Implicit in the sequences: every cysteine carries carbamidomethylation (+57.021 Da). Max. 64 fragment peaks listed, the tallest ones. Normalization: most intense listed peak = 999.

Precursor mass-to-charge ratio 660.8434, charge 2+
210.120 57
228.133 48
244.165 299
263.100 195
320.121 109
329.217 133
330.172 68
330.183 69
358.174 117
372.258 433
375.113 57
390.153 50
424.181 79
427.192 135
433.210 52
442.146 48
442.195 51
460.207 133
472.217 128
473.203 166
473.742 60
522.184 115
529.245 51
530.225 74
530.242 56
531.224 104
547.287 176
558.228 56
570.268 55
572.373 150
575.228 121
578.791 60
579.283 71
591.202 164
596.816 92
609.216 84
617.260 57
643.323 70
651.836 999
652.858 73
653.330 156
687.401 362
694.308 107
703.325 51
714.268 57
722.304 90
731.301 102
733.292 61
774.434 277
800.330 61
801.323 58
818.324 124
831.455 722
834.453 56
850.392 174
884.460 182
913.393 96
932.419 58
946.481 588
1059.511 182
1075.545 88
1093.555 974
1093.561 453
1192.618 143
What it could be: {"QVFDGSDSLKPK": "99%"}
Elemental formula: C58H93N15O20
Calculated mass: 1319.6721 Da
Error: +0.1 ppm
Share of listed intensity explained: 67%
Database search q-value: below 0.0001
Protein: site-specific DNA-methyltransferase (adenine-specific) (CCNA_00869, A0A0H3C6H9)
Location: 142-153
Taxon: Caulobacter vibrioides
Peak assignments:
210.120 57 b2-H2O
228.133 48 b2
244.165 299 y2
263.100 195 int(FD)
320.121 109 int(FDG)
329.217 133 int(SLK)
330.172 68 unassigned
330.183 69 unassigned
358.174 117 b3-NH3
372.258 433 y3
375.113 57 int(DGSD)
390.153 50 unassigned
424.181 79 unassigned
427.192 135 unassigned
433.210 52 unassigned
442.146 48 unassigned
442.195 51 unassigned
460.207 133 unassigned
472.217 128 b4-H2O
473.203 166 b4-NH3
473.742 60 y9²⁺
522.184 115 unassigned
529.245 51 b5-H2O
530.225 74 b5-NH3
530.242 56 unassigned
531.224 104 unassigned
547.287 176 unassigned
558.228 56 unassigned
570.268 55 unassigned
572.373 150 y5
575.228 121 unassigned
578.791 60 b11-H2O²⁺
579.283 71 b11-NH3²⁺
591.202 164 unassigned
596.816 92 y11²⁺
609.216 84 unassigned
617.260 57 b6-NH3
643.323 70 unassigned
651.836 999 precursor-H2O²⁺
652.858 73 unassigned
653.330 156 unassigned
687.401 362 y6
694.308 107 unassigned
703.325 51 unassigned
714.268 57 unassigned
722.304 90 unassigned
731.301 102 b7-H2O
733.292 61 unassigned
774.434 277 y7
800.330 61 unassigned
801.323 58 unassigned
818.324 124 b8-H2O
831.455 722 y8
834.453 56 unassigned
850.392 174 unassigned
884.460 182 unassigned
913.393 96 unassigned
932.419 58 unassigned
946.481 588 y9
1059.511 182 b10-H2O
1075.545 88 y10-H2O
1093.555 974 y10
1093.561 453 unassigned
1192.618 143 y11

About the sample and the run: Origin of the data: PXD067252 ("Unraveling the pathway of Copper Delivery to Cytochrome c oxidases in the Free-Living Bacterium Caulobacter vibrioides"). Biological source: Caulobacter vibrioides NA1000. Peptides were produced with trypsin as the protease. The experiment used timsTOF Pro as its mass spectrometer.